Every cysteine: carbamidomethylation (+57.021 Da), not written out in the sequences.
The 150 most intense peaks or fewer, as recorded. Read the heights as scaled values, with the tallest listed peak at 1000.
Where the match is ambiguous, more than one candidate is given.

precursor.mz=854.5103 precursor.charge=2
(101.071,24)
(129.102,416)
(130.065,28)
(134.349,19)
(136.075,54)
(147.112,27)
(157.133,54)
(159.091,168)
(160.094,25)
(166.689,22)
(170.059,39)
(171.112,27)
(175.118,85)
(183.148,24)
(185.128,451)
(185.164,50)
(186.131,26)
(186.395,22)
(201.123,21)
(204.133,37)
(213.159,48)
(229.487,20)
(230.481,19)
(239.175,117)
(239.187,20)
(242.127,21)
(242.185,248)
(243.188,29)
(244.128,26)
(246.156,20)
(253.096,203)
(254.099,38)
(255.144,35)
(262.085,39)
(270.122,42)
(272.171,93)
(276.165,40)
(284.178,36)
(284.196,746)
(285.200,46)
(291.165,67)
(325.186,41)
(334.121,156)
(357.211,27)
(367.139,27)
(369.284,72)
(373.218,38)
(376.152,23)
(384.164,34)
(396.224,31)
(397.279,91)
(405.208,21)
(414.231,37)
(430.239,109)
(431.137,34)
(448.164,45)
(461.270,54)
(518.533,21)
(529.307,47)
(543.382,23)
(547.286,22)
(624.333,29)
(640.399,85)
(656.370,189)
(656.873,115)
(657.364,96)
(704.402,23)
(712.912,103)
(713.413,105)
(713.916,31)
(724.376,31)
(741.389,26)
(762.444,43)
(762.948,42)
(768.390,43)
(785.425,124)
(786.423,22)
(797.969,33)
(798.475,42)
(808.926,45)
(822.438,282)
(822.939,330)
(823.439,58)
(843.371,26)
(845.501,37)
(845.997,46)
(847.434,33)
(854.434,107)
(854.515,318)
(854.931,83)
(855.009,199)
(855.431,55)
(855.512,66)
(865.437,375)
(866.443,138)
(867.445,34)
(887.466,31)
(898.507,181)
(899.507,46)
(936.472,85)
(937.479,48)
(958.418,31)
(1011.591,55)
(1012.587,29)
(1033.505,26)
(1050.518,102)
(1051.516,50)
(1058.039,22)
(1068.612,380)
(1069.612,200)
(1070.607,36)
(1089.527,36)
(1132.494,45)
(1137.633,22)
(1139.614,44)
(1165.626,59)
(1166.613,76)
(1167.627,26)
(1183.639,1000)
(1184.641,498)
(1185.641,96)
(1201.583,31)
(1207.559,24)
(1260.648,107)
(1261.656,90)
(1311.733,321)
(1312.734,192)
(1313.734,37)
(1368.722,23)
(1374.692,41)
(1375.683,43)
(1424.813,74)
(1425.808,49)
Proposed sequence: no confident match
Precursor neutral mass: 1707.006 Da

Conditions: Recorded for this sample: organism: Homo sapiens; material: ancient dental calculus; protein fraction: insoluble (GuHCl). Peptides were generated by digestion with trypsin.